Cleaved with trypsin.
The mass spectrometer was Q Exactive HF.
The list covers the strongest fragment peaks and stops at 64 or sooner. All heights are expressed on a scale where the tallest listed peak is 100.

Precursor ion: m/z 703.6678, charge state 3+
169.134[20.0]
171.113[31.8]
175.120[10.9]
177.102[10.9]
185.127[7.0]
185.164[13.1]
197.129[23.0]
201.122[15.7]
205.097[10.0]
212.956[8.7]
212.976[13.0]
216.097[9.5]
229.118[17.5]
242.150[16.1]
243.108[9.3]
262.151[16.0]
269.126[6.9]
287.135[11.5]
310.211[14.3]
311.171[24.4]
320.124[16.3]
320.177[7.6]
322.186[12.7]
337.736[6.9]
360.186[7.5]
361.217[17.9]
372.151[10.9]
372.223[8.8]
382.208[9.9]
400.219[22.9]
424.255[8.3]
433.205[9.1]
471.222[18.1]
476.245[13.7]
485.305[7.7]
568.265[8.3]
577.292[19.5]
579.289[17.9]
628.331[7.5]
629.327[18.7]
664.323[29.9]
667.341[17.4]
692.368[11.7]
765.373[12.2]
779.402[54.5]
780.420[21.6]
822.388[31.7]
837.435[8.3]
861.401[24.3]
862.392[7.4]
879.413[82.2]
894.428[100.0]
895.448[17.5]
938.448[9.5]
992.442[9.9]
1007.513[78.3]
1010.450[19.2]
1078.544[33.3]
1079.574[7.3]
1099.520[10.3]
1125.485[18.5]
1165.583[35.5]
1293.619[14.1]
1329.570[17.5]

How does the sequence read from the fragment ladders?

Neutral precursor mass: 2107.982 Da, from m/z 703.6678 at charge 3+.

Series: y; read from: C-terminus; start: water plus a proton (19.018):
y1 175.120: +156.102 = R
y2 262.151: +87.031 = S
y3 361.217: +99.066 = V
y4 476.245: +115.028 = D
y5 577.292: +101.047 = T
y6 664.323: +87.031 = S
y7 765.373: +101.050 = T
y8 822.388: +57.015 = G
y9 879.413: +57.025 = G
y10 1010.450: +131.037 = M
y11 1125.485: +115.035 = D
y13 1329.570: +204.085 = a gap (could be F + G, in either order)
Intact peptide (MH+) less the final y ion: 779.42 = an unresolved gap

b ions, from the N-terminus, starting at a proton (1.007):
b2 229.118: +228.111 = a gap (could be D + L/I, or E + V, or M + P, in either order)
b? 471.222: +242.104 = a gap (could be N + Q, in either order)
b? 568.265: +97.043 = P
b? 667.341: +99.076 = V
b? 780.420: +113.079 = L/I
b? 837.435: +57.015 = G
b? 1099.520: +262.085 = a gap (could be D + F, or M + M, in either order)

From b 837.435, y 1125.485 and the neutral mass: 147.08 = F

Partial sequence: [228.111 Da][242.104 Da]PVLGFDMGGTSTDVSR. Mass does not tell L from I, so L stands for either.

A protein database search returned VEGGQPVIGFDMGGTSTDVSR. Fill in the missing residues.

The gap of 228.111 is VE, calculated 228.111.
The gap of 242.104 is GGQ, calculated 242.102.
The whole peptide comes to 2107.984 Da, against 2107.982 measured.

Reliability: 0.99
Labelled peaks:
- 175.120: y(1)
- 201.122: a(2)
- 216.097: int. GGT
- 229.118: b(2)
- 243.108: int. GGQ
- 262.151: y(2)
- 310.211: int. PVI
- 320.124: int. GFD
- 361.217: y(3)
- 372.151: int. EGGQ
- 382.208: int. GQPV
- 433.205: int. IGFD
- 471.222: b(5)
- 476.245: y(4)
- 568.265: b(6)
- 577.292: y(5)
- 629.327: int. PVIGFD
- 664.323: y(6)
- 667.341: b(7)
- 765.373: y(7)
- 780.420: b(8)
- 822.388: y(8)
- 837.435: b(9)
- 861.401: y(9)-H2O
- 862.392: y(9)-NH3
- 879.413: y(9)
- 992.442: y(10)-H2O
- 1010.450: y(10)
- 1099.520: b(11)
- 1125.485: y(11)
- 1329.570: y(13)